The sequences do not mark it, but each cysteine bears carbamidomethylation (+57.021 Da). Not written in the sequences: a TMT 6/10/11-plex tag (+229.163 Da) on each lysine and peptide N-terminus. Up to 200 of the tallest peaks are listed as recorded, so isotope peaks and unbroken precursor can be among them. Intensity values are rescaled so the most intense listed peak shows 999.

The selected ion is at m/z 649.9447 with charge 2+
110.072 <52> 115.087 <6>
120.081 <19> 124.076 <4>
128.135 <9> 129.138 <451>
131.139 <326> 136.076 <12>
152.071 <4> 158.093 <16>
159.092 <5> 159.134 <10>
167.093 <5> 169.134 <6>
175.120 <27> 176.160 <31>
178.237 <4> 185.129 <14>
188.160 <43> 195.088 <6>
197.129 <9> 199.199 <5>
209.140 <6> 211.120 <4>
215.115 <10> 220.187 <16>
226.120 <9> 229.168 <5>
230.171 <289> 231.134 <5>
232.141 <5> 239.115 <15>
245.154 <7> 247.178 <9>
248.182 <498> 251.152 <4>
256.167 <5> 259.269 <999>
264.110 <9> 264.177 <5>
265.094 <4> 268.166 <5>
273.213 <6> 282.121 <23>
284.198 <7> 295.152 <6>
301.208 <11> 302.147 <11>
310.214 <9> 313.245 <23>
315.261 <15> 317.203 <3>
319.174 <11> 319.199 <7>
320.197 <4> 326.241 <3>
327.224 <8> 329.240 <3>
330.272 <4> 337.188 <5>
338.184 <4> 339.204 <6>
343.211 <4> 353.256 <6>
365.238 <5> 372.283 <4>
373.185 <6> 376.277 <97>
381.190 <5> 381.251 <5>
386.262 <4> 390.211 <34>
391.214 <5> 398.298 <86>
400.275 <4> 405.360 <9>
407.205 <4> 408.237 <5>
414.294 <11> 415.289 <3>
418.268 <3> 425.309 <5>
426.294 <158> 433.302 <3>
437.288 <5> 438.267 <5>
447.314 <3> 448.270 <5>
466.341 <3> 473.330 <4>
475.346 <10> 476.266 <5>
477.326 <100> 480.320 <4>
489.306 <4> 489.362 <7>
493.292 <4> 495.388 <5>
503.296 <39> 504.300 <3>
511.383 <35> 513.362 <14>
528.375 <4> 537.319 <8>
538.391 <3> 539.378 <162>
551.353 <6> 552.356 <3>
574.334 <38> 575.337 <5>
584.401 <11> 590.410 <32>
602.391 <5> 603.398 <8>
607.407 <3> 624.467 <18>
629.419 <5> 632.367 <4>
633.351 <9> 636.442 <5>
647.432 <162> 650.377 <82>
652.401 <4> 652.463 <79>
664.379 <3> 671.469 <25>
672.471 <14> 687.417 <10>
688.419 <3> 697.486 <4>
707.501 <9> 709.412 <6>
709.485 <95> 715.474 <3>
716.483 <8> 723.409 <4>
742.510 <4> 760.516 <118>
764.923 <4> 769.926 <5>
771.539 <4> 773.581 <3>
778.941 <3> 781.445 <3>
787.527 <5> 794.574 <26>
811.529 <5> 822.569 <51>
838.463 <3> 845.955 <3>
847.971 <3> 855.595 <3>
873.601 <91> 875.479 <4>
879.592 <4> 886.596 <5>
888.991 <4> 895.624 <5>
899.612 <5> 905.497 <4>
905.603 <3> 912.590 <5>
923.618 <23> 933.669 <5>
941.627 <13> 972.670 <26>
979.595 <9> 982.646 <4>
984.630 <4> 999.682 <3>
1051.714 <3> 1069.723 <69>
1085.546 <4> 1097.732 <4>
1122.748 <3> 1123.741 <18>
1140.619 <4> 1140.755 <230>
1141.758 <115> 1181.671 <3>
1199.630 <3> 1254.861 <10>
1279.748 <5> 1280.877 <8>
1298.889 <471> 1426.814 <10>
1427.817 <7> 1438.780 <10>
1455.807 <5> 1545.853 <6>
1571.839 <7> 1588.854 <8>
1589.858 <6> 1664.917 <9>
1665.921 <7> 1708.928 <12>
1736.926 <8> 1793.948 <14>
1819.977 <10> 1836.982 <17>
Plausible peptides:
- PVLLGITK (confidence 99%)
Mods: only the fixed ones
Formula: C56[13C]8H113N11[15N]2O14
Calculated mass: 1297.8739 Da
Bonds covered: 7 of 7
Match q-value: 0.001
Source protein: DNA-directed RNA polymerase subunit beta' (rpoC, P37871)
Location: 1118-1125
Protein's organism: Bacillus subtilis
Order not fixed by the main ion series: none
What each peak is: p (1298.889), reporter (129.138), reporter (131.139), cleaved tag (230.171), b3 (539.378), y4 (647.432), b2 (426.294), y5 (760.516), y2 (477.326), y1 (376.277), b5 (709.485), y6 (873.601), a2 (398.298), b4 (652.463), b6 (822.569), a3 (511.383), y3 (590.410), a6 (794.574), y7 (972.670), b7 (923.618), a4 (624.467), reporter (128.135), b1 (327.224), int. LLG (284.198), y4-H2O (629.419), a7 (895.624), y5-H2O (742.510), b7-H2O (905.603), y6-H2O (855.595)

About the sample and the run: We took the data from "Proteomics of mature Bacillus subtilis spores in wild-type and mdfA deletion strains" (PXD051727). Sample origin: Bacillus subtilis PY79. Recorded for this sample: strain: PY79; material: mature spores; extract: high pH reversed-phase peptide fraction; fraction: 8. Proteins were proteolysed with trypsin. Instrument: Orbitrap Fusion.